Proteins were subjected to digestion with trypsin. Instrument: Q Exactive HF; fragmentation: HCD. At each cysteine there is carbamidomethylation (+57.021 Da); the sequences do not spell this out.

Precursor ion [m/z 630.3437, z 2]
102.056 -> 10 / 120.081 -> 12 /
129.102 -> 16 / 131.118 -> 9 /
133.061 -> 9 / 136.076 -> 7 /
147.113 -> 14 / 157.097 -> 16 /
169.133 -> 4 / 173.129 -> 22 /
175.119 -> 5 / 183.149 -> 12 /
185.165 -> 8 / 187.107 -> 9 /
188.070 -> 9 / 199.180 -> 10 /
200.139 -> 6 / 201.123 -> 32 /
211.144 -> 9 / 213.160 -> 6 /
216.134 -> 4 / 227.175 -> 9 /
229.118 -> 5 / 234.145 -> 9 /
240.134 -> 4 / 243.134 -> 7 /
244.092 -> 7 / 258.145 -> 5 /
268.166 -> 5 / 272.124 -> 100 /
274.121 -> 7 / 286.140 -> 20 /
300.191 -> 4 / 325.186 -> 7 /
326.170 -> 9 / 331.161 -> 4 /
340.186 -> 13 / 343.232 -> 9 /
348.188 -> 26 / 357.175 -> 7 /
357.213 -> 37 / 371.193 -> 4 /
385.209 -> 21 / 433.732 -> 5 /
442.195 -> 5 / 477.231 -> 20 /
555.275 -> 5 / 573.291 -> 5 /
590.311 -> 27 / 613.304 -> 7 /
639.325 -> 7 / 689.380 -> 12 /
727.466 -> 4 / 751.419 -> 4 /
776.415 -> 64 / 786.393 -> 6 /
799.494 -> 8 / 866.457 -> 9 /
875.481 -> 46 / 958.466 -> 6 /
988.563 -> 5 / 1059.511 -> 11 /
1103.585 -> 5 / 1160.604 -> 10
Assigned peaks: imm E = 102.06 | a2 = 129.10 | y1 = 147.11 | b2 = 157.10 | int(IV-CO) = 185.17 | int(VS) = 187.11 | int(DI-CO) = 201.12 | int(IV) = 213.16 | y2-H2O = 216.13 | int(DI) = 229.12 | y2 = 234.15 | int(IE) = 243.13 | int(EN) = 244.09 | b3 = 272.12 | int(GDI) = 286.14 | int(IVS) = 300.19 | y3-NH3 = 331.16 | y3 = 348.19 | int(IEN) = 357.18 | a4 = 357.21 | b4 = 385.21 | y4 = 477.23 | y5-NH3 = 573.29 | y5 = 590.31 | y6 = 689.38 | y7 = 776.42 | y8 = 875.48 | y9 = 988.56 | y10 = 1103.59 | y11 = 1160.60
Proposed sequence: VGDIVSVIENSK
Confidence in the match: 0.99
Other contenders: nothing close
Modifications: none | Chemical formula: C54H94N14O20 | Monoisotopic mass: 1258.6769 Da | Share of listed intensity explained: 68% | Bonds covered: 11 of 11 | Precursor neutral mass: 1258.673 Da